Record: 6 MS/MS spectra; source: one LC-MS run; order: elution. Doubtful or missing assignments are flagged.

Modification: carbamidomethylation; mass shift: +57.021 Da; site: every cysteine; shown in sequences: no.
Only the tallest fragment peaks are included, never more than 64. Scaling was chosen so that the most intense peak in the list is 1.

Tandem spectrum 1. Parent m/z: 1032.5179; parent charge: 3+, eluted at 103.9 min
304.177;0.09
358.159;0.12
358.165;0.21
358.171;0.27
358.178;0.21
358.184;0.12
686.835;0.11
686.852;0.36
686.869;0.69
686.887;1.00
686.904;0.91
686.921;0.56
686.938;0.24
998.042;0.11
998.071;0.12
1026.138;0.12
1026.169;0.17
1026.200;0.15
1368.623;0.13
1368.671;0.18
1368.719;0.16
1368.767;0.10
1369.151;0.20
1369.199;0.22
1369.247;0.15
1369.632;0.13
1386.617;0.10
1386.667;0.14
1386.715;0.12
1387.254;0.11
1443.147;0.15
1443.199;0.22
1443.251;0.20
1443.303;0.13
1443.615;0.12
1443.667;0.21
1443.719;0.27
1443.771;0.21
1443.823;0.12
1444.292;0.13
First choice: HAISTVVPARPVRLPSPTDSEHGDSEPGNA as its M+2 isotope
Match confidence: uncertain
Fragment matches: [(304.177, "b(3)-H2O"), (358.171, "y(4)"), (998.071, "b(19)++"), (1026.169, "precursor-NH3+++"), (1368.671, "b(26)++"), (1386.667, "y(27)++"), (1443.199, "y(28)++")]

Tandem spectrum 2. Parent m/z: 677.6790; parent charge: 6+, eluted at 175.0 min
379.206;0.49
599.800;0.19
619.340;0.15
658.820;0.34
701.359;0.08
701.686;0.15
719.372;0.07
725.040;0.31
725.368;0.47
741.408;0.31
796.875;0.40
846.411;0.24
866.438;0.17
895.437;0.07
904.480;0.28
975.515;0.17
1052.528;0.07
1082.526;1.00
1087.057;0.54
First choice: KLLEEQYAPSLVVGHHADGGAPVVFEPHPTYDNLFGR as its M+1 isotope
Match confidence: probable
PTMs: none | Calculated mass: 4059.0279 Da | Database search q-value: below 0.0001 | Organism: Pseudomonas putida
Fragment matches: [(379.206, "y(3)"), (658.820, "y(11)++"), (701.359, "b(20)+++"), (725.040, "b(21)+++"), (741.408, "b(6)"), (796.875, "y(13)++"), (846.411, "y(14)++"), (904.480, "b(7)"), (975.515, "b(8)"), (1082.526, "y(9)"), (1087.057, "b(21)++")]

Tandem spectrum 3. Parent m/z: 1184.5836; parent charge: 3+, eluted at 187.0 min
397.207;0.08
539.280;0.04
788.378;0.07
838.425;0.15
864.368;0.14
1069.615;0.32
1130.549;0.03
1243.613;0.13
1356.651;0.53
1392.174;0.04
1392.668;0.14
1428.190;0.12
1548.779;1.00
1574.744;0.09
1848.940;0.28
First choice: VAEPVAEAAPEPEPQADPHAALLAQVDQCLAEGR as its M+2 isotope
Match confidence: uncertain
Fragment matches: [(397.207, "b(4)"), (539.280, "int. PVAEAA"), (838.425, "b(9)"), (1130.549, "y(21)++"), (1243.613, "y(23)++"), (1356.651, "y(25)++"), (1392.174, "y(26)++"), (1392.668, "y(26)++ 13C"), (1848.940, "y(17)")]

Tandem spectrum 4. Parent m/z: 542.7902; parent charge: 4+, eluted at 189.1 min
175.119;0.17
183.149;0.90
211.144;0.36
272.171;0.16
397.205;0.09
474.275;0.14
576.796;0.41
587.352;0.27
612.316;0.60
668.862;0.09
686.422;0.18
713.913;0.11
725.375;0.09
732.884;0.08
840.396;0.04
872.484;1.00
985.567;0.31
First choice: YGGLGALAGAIAGAAIDHNNRGK as its M+1 isotope
Match confidence: probable
PTMs: none | Calculated mass: 2166.1294 Da | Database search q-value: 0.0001 | Organism: Pseudomonas putida
Fragment matches: [(474.275, "y(4)"), (576.796, "y(11)++"), (612.316, "y(12)++"), (668.862, "y(13)++"), (725.375, "y(6)"), (732.884, "y(15)++"), (840.396, "y(7)")]

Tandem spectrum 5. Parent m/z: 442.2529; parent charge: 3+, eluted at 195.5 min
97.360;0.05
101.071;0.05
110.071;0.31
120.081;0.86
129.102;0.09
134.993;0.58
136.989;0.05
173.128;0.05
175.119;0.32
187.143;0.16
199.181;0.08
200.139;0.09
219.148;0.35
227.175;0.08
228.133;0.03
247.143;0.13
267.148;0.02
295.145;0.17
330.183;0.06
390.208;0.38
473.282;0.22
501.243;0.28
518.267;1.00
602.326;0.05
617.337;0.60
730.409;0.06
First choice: VFFSLLVQNTR as its M+1 isotope
Match confidence: secure
PTMs: none | Calculated mass: 1322.7347 Da | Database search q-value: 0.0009 | Organism: Pseudomonas putida
Fragment matches: [(101.071, "Imm-Q"), (120.081, "Imm-F"), (175.119, "y(1)"), (199.181, "int. LL-CO"), (200.139, "int. VQ-CO"), (219.148, "a(2)"), (227.175, "int. LL"), (228.133, "int. VQ"), (247.143, "b(2)"), (267.148, "int. FF-CO"), (295.145, "int. FF"), (390.208, "y(3)"), (501.243, "y(4)-NH3"), (518.267, "y(4)"), (617.337, "y(5)")]

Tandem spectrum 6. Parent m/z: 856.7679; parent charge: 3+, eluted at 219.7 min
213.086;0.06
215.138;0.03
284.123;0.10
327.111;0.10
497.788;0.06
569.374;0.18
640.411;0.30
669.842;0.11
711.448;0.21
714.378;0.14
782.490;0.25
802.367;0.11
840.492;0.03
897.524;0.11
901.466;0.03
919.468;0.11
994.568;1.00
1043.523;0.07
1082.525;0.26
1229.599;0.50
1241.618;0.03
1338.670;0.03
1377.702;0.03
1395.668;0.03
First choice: LTASYVHFYFPSCPDAAAALLRP as its M+1 isotope
Match confidence: secure
PTMs: only the fixed ones | Calculated mass: 2566.2679 Da | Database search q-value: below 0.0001 | Organism: Pseudomonas putida
Fragment matches: [(213.086, "int. PD"), (215.138, "b(2)"), (284.123, "int. PDA"), (497.788, "y(10)++"), (569.374, "y(5)"), (640.411, "y(6)"), (669.842, "y(13)++"), (711.448, "y(7)"), (782.490, "y(8)"), (897.524, "y(9)"), (901.466, "b(8)-H2O"), (919.468, "b(8)"), (994.568, "y(10)"), (1082.525, "b(9)"), (1229.599, "b(10)"), (1241.618, "y(12)"), (1338.670, "y(13)"), (1395.668, "b(12)-H2O")]

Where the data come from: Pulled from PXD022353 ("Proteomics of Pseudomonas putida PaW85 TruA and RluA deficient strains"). Organism: Pseudomonas putida KT2440. Experimental condition: strain: PaW85 (KT2440 isogenic); material: whole cells; genotype: wild type; medium: M9 glucose + casamino acids; time: mid-log phase. Proteins were proteolysed with trypsin. Instrument: LTQ Orbitrap XL.